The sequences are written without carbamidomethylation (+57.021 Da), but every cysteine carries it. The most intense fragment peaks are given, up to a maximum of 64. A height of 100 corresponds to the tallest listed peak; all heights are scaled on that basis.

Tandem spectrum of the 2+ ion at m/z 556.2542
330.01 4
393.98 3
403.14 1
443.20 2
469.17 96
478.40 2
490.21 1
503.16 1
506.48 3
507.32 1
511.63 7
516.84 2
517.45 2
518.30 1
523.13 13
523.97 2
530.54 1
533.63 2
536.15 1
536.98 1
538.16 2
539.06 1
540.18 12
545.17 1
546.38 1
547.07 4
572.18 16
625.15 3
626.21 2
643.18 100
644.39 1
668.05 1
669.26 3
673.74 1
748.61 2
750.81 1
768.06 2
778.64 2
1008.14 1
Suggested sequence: DQAQEAPPGQA
P(correct): 90%
PTMs: none | Error: -0.3 ppm | Share of listed intensity explained: 82% | Bond coverage: 3 of 10 | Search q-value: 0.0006 | Source protein: Dipeptidyl peptidase 3 (Dpp3, Q3THP1) | Protein positions: 728-738 | Species: Mus musculus | Residues the ladder does not order: D1-Q4, P7-A11
Ion assignments:
330.01 4 ?
393.98 3 ?
403.14 1 ?
443.20 2 ?
469.17 96 y5
478.40 2 ?
490.21 1 ?
503.16 1 ?
506.48 3 ?
507.32 1 ?
511.63 7 ?
516.84 2 ?
517.45 2 ?
518.30 1 ?
523.13 13 y6-NH3
523.97 2 y6-NH3 iso1
530.54 1 ?
533.63 2 ?
536.15 1 ?
536.98 1 ?
538.16 2 ?
539.06 1 ?
540.18 12 y6
545.17 1 ?
546.38 1 ?
547.07 4 parent-H2O²⁺
572.18 16 b5
625.15 3 b6-H2O
626.21 2 ?
643.18 100 b6
644.39 1 ?
668.05 1 ?
669.26 3 y7
673.74 1 ?
748.61 2 ?
750.81 1 ?
768.06 2 ?
778.64 2 ?
1008.14 1 ?

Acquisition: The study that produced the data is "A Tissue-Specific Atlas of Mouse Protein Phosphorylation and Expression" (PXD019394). Taxonomy: Mus musculus. Proteolytic enzyme: trypsin. For these measurements the instrument was LTQ Orbitrap and fragmentation was done by CID. Fragment tolerance: 0.5 m/z.